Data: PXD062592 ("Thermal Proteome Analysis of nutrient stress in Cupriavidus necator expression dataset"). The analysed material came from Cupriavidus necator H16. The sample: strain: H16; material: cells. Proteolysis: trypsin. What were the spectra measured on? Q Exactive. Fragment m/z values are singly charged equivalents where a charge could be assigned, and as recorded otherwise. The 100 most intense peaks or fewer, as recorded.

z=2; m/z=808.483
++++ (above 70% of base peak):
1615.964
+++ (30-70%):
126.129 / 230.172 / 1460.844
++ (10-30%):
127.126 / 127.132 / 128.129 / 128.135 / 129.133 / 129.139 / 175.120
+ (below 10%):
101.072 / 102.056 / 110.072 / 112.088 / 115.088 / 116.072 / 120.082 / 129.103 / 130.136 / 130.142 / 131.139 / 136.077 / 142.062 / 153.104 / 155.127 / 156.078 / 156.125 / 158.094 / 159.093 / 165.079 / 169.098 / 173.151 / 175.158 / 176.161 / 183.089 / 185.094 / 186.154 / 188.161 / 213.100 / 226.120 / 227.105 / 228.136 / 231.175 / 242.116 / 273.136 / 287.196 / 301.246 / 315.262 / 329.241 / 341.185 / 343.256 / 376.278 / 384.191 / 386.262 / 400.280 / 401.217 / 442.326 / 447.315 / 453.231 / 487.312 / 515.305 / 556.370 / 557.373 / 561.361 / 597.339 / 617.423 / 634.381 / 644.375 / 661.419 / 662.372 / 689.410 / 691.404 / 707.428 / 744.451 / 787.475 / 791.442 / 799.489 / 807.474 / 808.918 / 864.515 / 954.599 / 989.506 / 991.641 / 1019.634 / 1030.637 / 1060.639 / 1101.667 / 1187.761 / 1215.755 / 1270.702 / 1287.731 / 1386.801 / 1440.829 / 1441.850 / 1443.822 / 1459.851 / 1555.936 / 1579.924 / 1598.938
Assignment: (tmt)-VGEFK(tmt)PVPER - almost certain, 99%
Backbone bonds with an ion: 7 of 9 | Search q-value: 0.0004 | Observed mass: 1614.951 Da | Order not fixed by the main ion series: P6-V7, P8-E9
Labelled peaks:
175.120 → y1 +R
401.217 → y3 +PE
597.339 → y5 +PV
954.599 → y6 +K(tmt)
1101.667 → y7 +F
1287.731 → y9 +GE
644.375 → y9^2
329.241 → b1 +(tmt)-V
386.262 → b2 +G
515.305 → b3 +E
662.372 → b4 +F
1019.634 → b5 +K(tmt)
1215.755 → b7 +PV
158.094 → y1-17
384.191 → y3-17
1270.702 → y9-17
301.246 → a1
487.312 → a3
634.381 → a4
991.641 → a5
1187.761 → a7
799.489 → parent-18^2
1615.964 → parent
691.404 → GEFK(tmt) internal
102.056 → imm. E
112.088 → imm. R-17
120.082 → imm. F
230.172 → cleaved tag
126.129 → reporter
127.126 → reporter
127.132 → reporter
128.129 → reporter
128.135 → reporter
129.133 → reporter
129.139 → reporter
130.136 → reporter
130.142 → reporter
131.139 → reporter
231.175 → cleaved tag isotope